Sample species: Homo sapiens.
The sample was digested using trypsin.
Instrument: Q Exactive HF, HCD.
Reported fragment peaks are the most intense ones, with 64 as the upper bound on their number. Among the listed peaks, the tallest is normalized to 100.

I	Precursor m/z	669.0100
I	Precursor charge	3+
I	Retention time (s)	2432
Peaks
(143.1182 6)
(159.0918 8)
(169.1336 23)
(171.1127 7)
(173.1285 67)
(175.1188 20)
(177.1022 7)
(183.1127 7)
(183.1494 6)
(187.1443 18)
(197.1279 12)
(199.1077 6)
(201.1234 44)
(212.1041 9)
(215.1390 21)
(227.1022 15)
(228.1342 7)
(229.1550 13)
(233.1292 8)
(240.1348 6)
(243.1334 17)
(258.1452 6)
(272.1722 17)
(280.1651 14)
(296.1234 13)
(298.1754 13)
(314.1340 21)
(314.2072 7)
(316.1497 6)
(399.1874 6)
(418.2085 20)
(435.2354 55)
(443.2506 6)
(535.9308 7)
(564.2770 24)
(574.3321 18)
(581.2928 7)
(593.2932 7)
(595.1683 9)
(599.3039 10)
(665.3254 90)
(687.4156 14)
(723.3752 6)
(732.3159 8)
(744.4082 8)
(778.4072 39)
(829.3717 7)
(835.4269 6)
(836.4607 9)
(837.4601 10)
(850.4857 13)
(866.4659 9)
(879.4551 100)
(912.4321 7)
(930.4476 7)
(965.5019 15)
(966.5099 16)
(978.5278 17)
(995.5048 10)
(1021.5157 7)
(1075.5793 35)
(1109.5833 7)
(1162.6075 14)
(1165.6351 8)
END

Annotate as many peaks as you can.
- y1, 175.1188
- y3, 435.2354
- y4, 564.2770
- y5, 665.3254
- y6, 778.4072
- y7, 879.4551
- y8, 978.5278
- y9, 1075.5793
- y10, 1162.6075
- b2, 201.1234
- b3, 314.2072
- b4, 443.2506
- b9, 930.4476
- y3-17, 418.2085
- b2-18, 183.1127
- b6-18, 599.3039
- b9-18, 912.4321
- a2, 173.1285
- internal PV-28, 169.1336
- internal TI-28, 187.1443
- internal PV, 197.1279
- internal PE-28, 199.1077
- internal TI, 215.1390
- internal PE, 227.1022
- internal IE, 243.1334
- internal PVT-18, 280.1651
- internal SPE-18, 296.1234
- internal PVT, 298.1754
- internal SPE, 314.1340

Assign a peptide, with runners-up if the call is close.
TVIESSPESPVTITEPYR
Confidence: high, 99%
Other possibilities: none found

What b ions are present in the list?
b2, b3, b4 and b9.